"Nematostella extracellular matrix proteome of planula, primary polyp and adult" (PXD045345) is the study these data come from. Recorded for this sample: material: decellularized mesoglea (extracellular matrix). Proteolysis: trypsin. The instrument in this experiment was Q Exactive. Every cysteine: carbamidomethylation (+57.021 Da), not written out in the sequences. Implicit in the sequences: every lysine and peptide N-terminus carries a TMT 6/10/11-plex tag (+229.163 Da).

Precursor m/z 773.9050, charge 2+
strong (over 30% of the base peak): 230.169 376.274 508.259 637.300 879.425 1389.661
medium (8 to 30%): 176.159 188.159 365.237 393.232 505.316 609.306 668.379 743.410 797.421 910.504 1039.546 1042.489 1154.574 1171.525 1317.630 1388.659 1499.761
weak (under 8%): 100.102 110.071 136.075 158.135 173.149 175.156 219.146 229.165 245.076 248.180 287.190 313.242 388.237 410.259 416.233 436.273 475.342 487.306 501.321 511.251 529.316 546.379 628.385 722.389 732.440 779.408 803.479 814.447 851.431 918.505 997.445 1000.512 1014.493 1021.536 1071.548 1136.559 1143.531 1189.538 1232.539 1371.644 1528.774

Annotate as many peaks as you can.
376.274 (y1) | 505.316 (y2) | 668.379 (y3) | 797.421 (y4) | 910.504 (y5) | 1039.546 (y6) | 1154.574 (y7) | 393.232 (b1) | 508.259 (b2) | 637.300 (b3) | 879.425 (b5) | 1042.489 (b6) | 1171.525 (b7) | 487.306 (y2-H2O) | 779.408 (y4-H2O) | 1021.536 (y6-H2O) | 1136.559 (y7-H2O) | 365.237 (a1) | 609.306 (a3) | 851.431 (a5) | 1014.493 (a6) | 1143.531 (a7) | 245.076 (int DE) | 136.075 (Imm-Y) | 230.169 (cleaved tag)

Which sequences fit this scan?
1. YDELEYEK, 99%

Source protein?
Uncharacterized protein (NEMVEDRAFT_v1g246748, A7SQE6), residues 1002 to 1009.